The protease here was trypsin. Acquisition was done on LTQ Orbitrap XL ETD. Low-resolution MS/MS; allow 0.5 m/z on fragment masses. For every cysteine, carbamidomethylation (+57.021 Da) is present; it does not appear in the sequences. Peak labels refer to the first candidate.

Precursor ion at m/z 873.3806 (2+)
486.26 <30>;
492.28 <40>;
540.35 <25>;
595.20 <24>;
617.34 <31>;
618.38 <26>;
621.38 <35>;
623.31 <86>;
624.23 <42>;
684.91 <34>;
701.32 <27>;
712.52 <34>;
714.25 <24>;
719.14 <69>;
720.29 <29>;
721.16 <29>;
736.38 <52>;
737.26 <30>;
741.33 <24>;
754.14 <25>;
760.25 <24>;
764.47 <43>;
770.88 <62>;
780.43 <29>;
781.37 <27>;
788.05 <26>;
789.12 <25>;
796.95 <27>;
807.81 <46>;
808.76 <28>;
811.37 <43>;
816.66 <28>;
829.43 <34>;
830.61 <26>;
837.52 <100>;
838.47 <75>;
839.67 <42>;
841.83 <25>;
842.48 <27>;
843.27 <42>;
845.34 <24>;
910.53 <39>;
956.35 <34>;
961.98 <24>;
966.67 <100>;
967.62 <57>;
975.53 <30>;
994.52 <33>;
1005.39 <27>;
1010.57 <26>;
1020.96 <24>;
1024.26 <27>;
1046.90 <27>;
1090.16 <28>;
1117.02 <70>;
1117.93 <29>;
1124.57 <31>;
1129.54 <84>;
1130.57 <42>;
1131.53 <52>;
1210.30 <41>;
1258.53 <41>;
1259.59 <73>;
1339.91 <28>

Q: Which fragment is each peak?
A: 492.28 y4, 623.31 y5 +M, 736.38 y6 +L, 837.52 y7 +T, 966.67 y8 +E, 1129.54 y9 +Y, 1258.53 y10 +E, 807.81 y13^2+ +DLQ, 617.34 b5, 780.43 b6 +Y, 1010.57 b8 +ET, 624.23 y5 isotope, 737.26 y6 isotope, 967.62 y8 isotope, 1130.57 y9 isotope

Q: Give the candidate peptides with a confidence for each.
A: MDLQEYETLMEGMR (prob. 0.99)

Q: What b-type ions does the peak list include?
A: b5, b6 and b8.

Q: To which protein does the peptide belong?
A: pyridoxal kinase (TCDM_01468, V5BPL8), residues 57 to 70.

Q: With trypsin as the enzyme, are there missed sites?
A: No.